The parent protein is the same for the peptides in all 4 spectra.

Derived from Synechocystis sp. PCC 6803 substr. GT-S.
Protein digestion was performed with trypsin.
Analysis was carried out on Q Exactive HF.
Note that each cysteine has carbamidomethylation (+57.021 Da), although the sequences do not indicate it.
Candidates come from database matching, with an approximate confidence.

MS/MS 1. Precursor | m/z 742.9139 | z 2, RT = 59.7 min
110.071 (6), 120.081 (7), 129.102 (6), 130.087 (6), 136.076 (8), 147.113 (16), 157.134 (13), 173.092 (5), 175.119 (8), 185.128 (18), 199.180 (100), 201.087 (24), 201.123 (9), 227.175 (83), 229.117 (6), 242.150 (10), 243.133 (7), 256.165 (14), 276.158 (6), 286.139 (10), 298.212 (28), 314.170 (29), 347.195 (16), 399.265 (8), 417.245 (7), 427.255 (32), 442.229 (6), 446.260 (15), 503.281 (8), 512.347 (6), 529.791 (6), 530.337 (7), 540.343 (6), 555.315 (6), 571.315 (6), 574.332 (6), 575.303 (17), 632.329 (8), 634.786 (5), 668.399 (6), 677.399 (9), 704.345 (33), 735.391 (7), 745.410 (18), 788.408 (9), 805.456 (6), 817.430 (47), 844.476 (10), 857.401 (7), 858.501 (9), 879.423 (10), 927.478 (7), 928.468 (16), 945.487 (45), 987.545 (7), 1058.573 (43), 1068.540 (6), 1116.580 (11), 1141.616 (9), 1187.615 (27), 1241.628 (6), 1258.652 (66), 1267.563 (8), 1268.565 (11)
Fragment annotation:
* 147.113 = y1
* 276.158 = y2
* 347.195 = y3
* 446.260 = y4
* 575.303 = y5
* 704.345 = y6
* 817.430 = y7
* 945.487 = y8
* 1058.573 = y9
* 529.791 = y9^2
* 1187.615 = y10
* 1258.652 = y11
* 227.175 = b2
* 298.212 = b3
* 427.255 = b4
* 540.343 = b5
* 668.399 = b6
* 129.102 = y1-H2O
* 130.087 = y1-NH3
* 927.478 = y8-H2O
* 928.468 = y8-NH3
* 1241.628 = y11-NH3
* 199.180 = a2
* 512.347 = a5
* 157.134 = internal LA-CO
* 173.092 = internal AE-CO
* 185.128 = internal LA
* 201.087 = internal AE
* 201.123 = internal EV-CO
* 229.117 = internal EV
* 242.150 = internal LQ
* 243.133 = internal EL
* 314.170 = internal LAE
* 442.229 = internal AELQ
Putative peptide: LLAELQLEEVAEK
Confidence in the match: confident
Other possibilities: none found

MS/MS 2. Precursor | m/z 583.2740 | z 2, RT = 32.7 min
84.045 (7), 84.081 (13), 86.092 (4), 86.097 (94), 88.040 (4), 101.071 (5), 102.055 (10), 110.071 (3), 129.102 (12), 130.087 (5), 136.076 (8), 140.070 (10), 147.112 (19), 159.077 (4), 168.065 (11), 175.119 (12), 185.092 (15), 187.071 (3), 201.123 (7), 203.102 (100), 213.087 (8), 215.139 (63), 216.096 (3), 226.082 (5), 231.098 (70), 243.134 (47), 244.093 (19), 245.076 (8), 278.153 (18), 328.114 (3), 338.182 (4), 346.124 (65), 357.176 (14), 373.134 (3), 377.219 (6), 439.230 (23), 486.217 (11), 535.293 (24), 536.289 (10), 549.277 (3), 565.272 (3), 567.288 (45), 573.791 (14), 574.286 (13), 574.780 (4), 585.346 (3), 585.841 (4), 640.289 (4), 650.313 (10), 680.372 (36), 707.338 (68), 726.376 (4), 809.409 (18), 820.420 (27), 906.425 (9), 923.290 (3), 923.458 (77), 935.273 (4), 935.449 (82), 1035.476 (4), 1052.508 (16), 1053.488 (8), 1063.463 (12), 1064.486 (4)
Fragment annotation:
* 147.112 = y1
* 278.153 = y2
* 377.219 = y3
* 535.293 = y5
* 650.313 = y6
* 707.338 = y7
* 820.420 = y8
* 935.449 = y9
* 1064.486 = y10
* 231.098 = b2
* 346.124 = b3
* 129.102 = y1-H2O
* 130.087 = y1-NH3
* 213.087 = b2-H2O
* 328.114 = b3-H2O
* 203.102 = a2
* 159.077 = internal GT
* 201.123 = internal TV
* 245.076 = internal ED
* 84.045 = immonium E-H2O
* 84.081 = immonium K-NH3
* 86.097 = immonium L/I
* 88.040 = immonium D
* 102.055 = immonium E
Putative peptide: TEDLGDGTVMK
Confidence in the match: confident
Other possibilities: none found

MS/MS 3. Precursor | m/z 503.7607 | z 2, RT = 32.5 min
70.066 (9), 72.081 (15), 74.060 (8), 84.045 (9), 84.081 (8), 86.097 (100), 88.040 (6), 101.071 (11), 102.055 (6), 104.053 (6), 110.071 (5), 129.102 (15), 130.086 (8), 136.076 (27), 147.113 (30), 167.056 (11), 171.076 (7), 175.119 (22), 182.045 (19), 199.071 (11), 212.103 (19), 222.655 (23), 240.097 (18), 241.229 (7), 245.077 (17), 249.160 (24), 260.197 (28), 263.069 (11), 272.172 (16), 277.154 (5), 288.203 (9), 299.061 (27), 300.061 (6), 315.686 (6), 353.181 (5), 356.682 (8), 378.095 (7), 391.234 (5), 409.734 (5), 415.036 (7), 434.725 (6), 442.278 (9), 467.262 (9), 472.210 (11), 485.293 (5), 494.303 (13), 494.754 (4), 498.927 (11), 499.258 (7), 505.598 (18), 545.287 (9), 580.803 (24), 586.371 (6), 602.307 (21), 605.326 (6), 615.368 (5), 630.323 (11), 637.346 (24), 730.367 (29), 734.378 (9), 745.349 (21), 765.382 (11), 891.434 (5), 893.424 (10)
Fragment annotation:
* 175.119 = y1
* 272.172 = y2
* 442.278 = y4
* 602.307 = y5
* 730.367 = y6
* 893.424 = y7
* 277.154 = b2
* 249.160 = a2
* 494.754 = prec-H2O^2
* 70.066 = immonium P
* 84.045 = immonium Q-NH3
* 86.097 = immonium L/I
* 101.071 = immonium Q
* 136.076 = immonium Y
Putative peptide: IYQCGLPR
Confidence in the match: confident
Other possibilities: none found

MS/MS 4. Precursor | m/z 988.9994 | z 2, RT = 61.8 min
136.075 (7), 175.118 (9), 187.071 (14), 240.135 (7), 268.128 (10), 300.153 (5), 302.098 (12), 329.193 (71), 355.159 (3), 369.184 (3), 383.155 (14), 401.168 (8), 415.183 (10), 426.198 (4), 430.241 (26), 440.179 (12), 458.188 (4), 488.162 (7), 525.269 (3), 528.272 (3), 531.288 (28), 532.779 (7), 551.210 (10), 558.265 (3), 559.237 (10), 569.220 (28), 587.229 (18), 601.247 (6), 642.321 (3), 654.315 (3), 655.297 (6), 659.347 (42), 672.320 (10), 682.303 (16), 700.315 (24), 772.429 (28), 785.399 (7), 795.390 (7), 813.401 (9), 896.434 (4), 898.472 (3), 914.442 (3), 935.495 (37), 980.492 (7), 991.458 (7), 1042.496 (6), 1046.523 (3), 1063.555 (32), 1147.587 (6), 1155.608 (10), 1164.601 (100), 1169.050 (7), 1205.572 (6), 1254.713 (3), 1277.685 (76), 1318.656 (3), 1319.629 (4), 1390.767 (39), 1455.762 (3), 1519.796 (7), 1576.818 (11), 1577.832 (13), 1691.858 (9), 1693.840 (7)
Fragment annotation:
* 175.118 = y1
* 329.193 = y3
* 430.241 = y4
* 531.288 = y5
* 659.347 = y6
* 772.429 = y7
* 935.495 = y8
* 1063.555 = y9
* 1164.601 = y10
* 1277.685 = y11
* 1390.767 = y12
* 1519.796 = y13
* 1576.818 = y14
* 1691.858 = y15
* 187.071 = b2
* 401.168 = b4
* 458.188 = b5
* 587.229 = b6
* 700.315 = b7
* 813.401 = b8
* 914.442 = b9
* 1042.496 = b10
* 1205.572 = b11
* 1318.656 = b12
* 642.321 = y6-NH3
* 1046.523 = y9-NH3
* 1147.587 = y10-NH3
* 268.128 = b3-H2O
* 383.155 = b4-H2O
* 440.179 = b5-H2O
* 569.220 = b6-H2O
* 682.303 = b7-H2O
* 795.390 = b8-H2O
* 896.434 = b9-H2O
* 559.237 = a6
* 672.320 = a7
* 785.399 = a8
* 980.492 = prec-NH3^2
* 300.153 = internal GEI
* 302.098 = internal DGE
* 415.183 = internal DGEI
* 136.075 = immonium Y
* 1577.832 = y14 M+1
Putative peptide: EGVDGEIITQYIQTTPGR
Confidence in the match: confident
Other possibilities: none found

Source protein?
DNA-directed RNA polymerase subunit gamma (rpoC1, P74177).

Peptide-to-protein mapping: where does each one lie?
LLAELQLEEVAEK (196-208), IYQCGLPR (370-377), TEDLGDGTVMK (577-587), EGVDGEIITQYIQTTPGR (596-613).

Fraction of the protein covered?
Sequence coverage is 8% (50 of 626 residues).